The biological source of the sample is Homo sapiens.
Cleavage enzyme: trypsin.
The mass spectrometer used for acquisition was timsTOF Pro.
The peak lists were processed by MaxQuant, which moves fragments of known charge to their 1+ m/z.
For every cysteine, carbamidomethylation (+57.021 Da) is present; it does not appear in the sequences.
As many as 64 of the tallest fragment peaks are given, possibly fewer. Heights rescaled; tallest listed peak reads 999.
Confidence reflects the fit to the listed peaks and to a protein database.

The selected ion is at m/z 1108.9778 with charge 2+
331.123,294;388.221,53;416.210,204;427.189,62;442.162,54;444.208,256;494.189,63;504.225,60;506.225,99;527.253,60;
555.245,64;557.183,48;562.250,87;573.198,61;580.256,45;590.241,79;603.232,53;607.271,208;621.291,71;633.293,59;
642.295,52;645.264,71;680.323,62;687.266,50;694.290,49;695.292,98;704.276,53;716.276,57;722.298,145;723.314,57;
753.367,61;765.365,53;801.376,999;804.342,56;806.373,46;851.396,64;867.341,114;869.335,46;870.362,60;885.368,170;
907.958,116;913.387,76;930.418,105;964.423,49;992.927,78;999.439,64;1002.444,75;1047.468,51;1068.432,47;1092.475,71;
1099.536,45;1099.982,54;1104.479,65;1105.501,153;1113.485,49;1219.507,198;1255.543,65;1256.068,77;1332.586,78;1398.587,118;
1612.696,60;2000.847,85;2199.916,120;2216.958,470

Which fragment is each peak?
{"633.293": "y5", "801.376": "y7 +PA", "930.418": "y8 +E", "1104.479": "y10 +SS", "1219.507": "y11 +D", "1332.586": "y12 +L", "2000.847": "y17", "331.123": "b3 +SEN", "444.208": "b4 +I", "607.271": "b5 +Y", "722.298": "b6 +D", "885.368": "b7 +Y", "1113.485": "b9 +LD", "913.387": "y8-NH3", "999.439": "y9-H2O", "427.189": "b4-NH3", "590.241": "b5-NH3", "704.276": "b6-H2O", "867.341": "b7-H2O", "1398.587": "b12-H2O", "416.210": "a4", "1099.982": "precursor-H2O++", "2216.958": "precursor", "442.162": "int YDY", "506.225": "int NIYD", "555.245": "int IYDY"}

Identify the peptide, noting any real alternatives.
SENIYDYLDSSEPAENENK
Est. probability: 0.99

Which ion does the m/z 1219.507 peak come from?
For m/z 1219.507, the assignment is y11: the last 11 residues (DSSEPAENENK), charge 1+.

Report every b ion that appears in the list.
b3, b4, b5, b6, b7 and b9.